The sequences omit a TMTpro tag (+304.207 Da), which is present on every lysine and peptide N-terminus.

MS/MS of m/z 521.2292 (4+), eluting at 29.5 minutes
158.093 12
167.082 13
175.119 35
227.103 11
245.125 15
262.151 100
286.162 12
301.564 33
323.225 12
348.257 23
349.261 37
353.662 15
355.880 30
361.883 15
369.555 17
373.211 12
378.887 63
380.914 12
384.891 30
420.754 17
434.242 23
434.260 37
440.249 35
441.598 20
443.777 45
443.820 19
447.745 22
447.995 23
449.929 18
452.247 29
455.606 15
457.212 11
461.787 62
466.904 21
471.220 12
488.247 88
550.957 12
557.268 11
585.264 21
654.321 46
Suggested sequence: EHLRS(+79.97)RS(+79.97)PS(+79.97)PESR
Probability: 95%
Not ruled out: none found
Mods: phosphorylation on S5, phosphorylation on S7 and phosphorylation on S9; Molecular formula: C70[13C]7H132N25[15N]2O34P3; Calculated mass: 2080.8818 Da; Share of listed intensity explained: 36%; Bond coverage: 6 of 12; Protein: Tight junction protein 2 (Tjp2, Q9Z0U1); Organism: Mus musculus; Precursor neutral mass: 2080.888 Da; Order not fixed by the main ion series: L3-R4, S5-S9, P10-E11
Peaks accounted for:
158.093  y1-NH3
175.119  y1
245.125  y2-NH3
262.151  y2
286.162  b2++
420.754  b4++
434.260  b1
471.220  y4-NH3
488.247  y4
557.268  y5-H3PO4
654.321  y6-H3PO4

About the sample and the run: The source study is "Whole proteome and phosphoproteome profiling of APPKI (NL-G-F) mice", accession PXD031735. The specimen is from Mus musculus. Brains lysed, digested, labeled with 16 TMT tags and pooled; basic pH RP fractionation, 95% phosphopeptide enrichment and 5% whole proteome; nano-LC 2.5 h (proteome) or 4 h (phospho) gradient on Q Exactive HF. Experimental condition: material: brain. Cleaved with trypsin. The instrument in this experiment was Q Exactive HF; ions were fragmented by HCD.